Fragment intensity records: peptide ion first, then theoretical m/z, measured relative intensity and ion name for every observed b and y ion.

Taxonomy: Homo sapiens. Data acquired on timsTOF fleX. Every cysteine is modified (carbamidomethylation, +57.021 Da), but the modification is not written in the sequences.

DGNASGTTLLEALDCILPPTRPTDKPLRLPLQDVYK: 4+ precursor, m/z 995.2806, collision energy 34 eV
358.1357 / 738 [b4+]
445.1678 / 558 [b5+]
603.2369 / 1000 [b7+]
817.3687 / 524 [b9+]
1059.4952 / 426 [b11+]
1130.5323 / 180 [b12+]